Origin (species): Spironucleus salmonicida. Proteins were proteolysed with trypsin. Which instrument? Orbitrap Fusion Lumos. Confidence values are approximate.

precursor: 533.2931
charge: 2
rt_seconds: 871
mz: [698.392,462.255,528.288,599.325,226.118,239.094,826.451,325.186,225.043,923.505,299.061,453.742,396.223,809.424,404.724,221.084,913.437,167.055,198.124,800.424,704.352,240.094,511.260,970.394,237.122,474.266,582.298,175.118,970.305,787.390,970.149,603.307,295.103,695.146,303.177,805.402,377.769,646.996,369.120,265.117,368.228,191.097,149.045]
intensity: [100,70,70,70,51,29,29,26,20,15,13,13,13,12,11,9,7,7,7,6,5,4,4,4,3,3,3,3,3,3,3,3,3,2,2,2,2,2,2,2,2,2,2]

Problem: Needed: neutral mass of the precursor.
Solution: From (m/z − 1.00728) × 2 we get 1064.572 Da.

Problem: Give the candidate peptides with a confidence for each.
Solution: AAPQVAPQQR (0.99)

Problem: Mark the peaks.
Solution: {"175.118": "y1", "198.124": "int PQ-CO", "226.118": "int PQ", "303.177": "y2", "325.186": "int PQV", "396.223": "int APQV", "453.742": "y8-NH3 2+", "462.255": "y8 2+", "511.260": "y4-NH3", "528.288": "y4", "582.298": "y5-NH3", "599.325": "y5", "698.392": "y6", "809.424": "y7-NH3", "826.451": "y7", "923.505": "y8"}
Apparently also in the isolation window: M[+15.9949]NTTEAEVR, charge 2, m/z 533.74; its peaks: y4 474.266, y5 603.307, y6 704.352, y7 805.402